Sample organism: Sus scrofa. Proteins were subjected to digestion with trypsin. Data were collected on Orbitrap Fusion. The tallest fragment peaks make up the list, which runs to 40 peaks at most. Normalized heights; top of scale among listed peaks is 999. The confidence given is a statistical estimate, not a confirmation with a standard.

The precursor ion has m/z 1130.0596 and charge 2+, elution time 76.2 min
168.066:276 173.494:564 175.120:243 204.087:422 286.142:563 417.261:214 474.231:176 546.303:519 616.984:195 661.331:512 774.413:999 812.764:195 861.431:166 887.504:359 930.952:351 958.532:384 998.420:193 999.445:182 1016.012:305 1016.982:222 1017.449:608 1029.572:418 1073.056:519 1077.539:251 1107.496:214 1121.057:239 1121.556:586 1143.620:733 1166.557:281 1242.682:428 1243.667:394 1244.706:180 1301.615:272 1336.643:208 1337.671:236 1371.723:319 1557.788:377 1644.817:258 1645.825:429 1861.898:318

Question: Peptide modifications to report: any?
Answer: No modifications to list.

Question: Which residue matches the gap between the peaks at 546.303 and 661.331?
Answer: Measured gap 115.028 versus residue mass 115.027: a match to aspartate (D).

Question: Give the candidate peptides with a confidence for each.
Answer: DLGLSESGEEVNAAILDEGGRK
Posterior probability: 0.99

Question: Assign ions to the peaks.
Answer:
774.413 → y7
1143.620 → y11
1017.449 → b10
1121.556 → precursor-NH3^2+
286.142 → b3
546.303 → y5
661.331 → y6
1645.825 → y16 iso1
1242.682 → y12
1029.572 → y10
958.532 → y9
1557.788 → y15
887.504 → y8
930.952 → y18^2+
1371.723 → y13
1016.012 → y20^2+
1644.817 → y16
1121.057 → precursor-H2O^2+
417.261 → y4
999.445 → b10-H2O

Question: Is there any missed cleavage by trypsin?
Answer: 1, on the C-terminal side of R21.

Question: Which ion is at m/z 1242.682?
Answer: The ion y12 gives the peak at m/z 1242.682; it corresponds to the last 12 residues (VNAAILDEGGRK), charge 1+.

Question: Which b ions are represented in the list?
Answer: b3 and b10.

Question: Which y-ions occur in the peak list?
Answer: y4, y5, y6, y7, y8, y9, y10, y11, y12, y13, y15, y16, y18 and y20.